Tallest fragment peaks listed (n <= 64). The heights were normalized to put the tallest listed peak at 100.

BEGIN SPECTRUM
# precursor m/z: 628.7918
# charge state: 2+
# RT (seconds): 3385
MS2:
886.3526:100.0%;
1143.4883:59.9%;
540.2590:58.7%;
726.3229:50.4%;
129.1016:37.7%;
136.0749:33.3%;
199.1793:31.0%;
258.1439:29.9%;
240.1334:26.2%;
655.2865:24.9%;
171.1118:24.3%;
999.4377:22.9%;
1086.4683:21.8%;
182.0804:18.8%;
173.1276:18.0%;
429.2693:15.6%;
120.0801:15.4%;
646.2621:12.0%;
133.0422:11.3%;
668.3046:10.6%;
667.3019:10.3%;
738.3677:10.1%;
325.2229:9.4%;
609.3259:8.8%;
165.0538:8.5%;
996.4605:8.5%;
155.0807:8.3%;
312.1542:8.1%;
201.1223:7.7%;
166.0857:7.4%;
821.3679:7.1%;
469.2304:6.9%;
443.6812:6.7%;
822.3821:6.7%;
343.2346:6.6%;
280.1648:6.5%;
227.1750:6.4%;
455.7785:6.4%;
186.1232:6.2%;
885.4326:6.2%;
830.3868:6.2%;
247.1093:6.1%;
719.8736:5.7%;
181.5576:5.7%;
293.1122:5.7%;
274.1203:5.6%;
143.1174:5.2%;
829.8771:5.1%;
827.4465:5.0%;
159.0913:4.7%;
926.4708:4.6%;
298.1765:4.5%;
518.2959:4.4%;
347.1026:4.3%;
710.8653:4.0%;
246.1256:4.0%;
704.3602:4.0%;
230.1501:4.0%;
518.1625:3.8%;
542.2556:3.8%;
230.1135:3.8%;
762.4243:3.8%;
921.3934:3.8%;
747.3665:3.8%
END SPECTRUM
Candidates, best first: {"IGSLC[Carbamidomethyl]ADARMY": "99%"}
Calculated mass: 1255.5689 Da
Precursor mass error: +0.1 ppm
Explained intensity: 61%
Bond coverage: 8 of 10
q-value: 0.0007
Source protein: Myelin proteolipid protein (PLP1, P60201)
Location: 197-207
Organism: Homo sapiens
Stretches of unproven order: A8-M10
Peak identities: y1 +Y 182.0804, y4 +ARM 540.2590, y5 +D 655.2865, y6 +A 726.3229, y7 +C[Carbamidomethyl] 886.3526, y7^2 443.6812, y8 +L 999.4377, y9 +S 1086.4683, y10 +G 1143.4883, b2 +IG 171.1118, b3 +S 258.1439, b3-H2O 240.1334, a2 143.1174, a3 230.1501, int. SL-CO 173.1276, int. SL 201.1223, int. LC[Carbamidomethyl]-CO 246.1256, int. LC[Carbamidomethyl] 274.1203, int. C[Carbamidomethyl]AD 347.1026, imm C(cam) 133.0422, imm Y 136.0749

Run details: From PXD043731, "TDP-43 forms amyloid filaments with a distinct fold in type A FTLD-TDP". Origin (species): Homo sapiens. Cleavage enzyme: chymotrypsin. How were the spectra acquired? On Orbitrap Eclipse, using HCD.